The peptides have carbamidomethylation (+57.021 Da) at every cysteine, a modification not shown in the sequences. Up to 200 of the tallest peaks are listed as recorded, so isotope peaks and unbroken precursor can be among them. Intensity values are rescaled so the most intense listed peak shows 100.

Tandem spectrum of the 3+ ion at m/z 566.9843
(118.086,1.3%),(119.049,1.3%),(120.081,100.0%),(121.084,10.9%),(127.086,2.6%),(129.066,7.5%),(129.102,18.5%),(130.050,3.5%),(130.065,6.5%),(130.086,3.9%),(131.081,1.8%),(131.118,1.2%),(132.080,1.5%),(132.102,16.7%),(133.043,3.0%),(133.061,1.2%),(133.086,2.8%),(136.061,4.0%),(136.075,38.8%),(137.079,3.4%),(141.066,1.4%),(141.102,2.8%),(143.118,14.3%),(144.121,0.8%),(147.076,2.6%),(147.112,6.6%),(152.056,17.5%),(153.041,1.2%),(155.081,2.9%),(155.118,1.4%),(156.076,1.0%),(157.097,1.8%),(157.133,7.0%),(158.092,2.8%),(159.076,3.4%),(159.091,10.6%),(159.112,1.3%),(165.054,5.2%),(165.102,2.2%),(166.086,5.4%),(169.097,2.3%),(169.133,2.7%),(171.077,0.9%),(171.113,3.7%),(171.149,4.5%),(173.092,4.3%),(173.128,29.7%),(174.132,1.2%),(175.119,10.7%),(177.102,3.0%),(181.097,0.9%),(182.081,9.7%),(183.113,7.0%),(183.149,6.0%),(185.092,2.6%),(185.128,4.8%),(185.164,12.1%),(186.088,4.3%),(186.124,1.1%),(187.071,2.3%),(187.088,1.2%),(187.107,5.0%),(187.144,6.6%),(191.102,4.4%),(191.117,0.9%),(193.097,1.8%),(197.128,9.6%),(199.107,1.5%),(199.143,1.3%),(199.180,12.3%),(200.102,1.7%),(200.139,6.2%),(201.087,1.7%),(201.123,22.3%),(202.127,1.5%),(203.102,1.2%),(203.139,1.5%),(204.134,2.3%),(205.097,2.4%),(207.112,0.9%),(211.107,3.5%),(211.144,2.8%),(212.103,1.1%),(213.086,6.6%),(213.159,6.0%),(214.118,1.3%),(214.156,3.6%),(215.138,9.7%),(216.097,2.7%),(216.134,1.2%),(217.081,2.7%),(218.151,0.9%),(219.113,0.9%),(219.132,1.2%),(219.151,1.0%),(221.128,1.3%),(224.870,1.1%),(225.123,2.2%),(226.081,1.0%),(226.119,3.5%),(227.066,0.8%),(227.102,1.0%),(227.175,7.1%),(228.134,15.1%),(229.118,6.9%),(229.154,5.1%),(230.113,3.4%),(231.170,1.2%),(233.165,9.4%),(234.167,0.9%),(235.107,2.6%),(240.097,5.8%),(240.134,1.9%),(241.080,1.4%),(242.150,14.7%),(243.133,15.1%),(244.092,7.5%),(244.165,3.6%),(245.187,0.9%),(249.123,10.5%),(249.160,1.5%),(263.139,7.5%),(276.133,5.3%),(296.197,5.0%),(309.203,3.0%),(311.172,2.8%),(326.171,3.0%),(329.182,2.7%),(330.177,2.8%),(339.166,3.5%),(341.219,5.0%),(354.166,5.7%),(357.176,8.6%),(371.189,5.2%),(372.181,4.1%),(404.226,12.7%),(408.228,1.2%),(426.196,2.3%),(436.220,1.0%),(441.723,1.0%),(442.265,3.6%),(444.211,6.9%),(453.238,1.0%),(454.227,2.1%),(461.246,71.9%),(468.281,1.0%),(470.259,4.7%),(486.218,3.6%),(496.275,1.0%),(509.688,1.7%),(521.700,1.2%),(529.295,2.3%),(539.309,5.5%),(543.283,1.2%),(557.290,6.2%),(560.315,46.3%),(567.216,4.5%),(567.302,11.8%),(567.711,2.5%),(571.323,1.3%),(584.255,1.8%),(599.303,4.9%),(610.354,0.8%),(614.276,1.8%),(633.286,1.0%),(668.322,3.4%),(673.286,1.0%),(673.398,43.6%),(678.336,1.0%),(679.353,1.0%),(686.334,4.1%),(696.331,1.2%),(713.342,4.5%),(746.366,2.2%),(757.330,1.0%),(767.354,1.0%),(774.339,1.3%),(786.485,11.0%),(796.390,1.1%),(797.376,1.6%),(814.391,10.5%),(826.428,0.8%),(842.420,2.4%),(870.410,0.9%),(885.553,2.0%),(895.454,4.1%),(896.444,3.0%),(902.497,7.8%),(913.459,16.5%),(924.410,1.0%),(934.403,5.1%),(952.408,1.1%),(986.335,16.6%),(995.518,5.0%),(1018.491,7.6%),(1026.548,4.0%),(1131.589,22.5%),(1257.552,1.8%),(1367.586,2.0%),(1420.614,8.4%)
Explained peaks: 175.119 y1 +R, 404.226 y4 +GAT, 461.246 y5 +G, 560.315 y6 +V, 673.398 y7 +L, 786.485 y8 +I, 885.553 y9 +V, 201.123 b2 +SL, 444.211 b4 +DQ, 557.290 b5 +I, 686.334 b6 +E, 814.391 b7 +Q, 913.459 b8 +V, 1026.548 b9 +I, 158.092 y1-NH3, 330.177 y3-NH3, 165.102 y3-H2O(2+), 543.283 y6-NH3, 183.113 b2-H2O, 426.196 b4-H2O, 668.322 b6-H2O, 796.390 b7-H2O, 797.376 b7-NH3, 895.454 b8-H2O, 896.444 b8-NH3, 173.128 a2, 529.295 a5, 186.088 int GGA, 212.103 int GAT-H2O, 214.118 int VGG, 230.113 int GAT, 341.219 int QVI, 357.176 int LDQ, 371.189 int QIE, 470.259 int LDQI, 486.218 int DQIE, 174.132 a2 M+1, 202.127 b2 M+1
Top hit: SLDQIEQVILVGGATR
Reliability: very high
Modifications: none
Molecular formula: C73H127N21O25
Calculated monoisotopic mass: 1697.9312 Da
Mass error: -0.1 ppm
Cleavages seen: 11 of 15
Species: Mus musculus
Neutral mass: 1697.931 Da
Order taken from the database: S1-L2, D3-Q4, G13-T15

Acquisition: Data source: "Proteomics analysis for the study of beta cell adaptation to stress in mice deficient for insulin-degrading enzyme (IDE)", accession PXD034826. Species: Mus musculus. Sample details: strain: NOD; material: pancreatic islets. Protein digestion was performed with trypsin. Spectra from timsTOF. Fragment m/z values are singly charged equivalents where a charge could be assigned, and as recorded otherwise.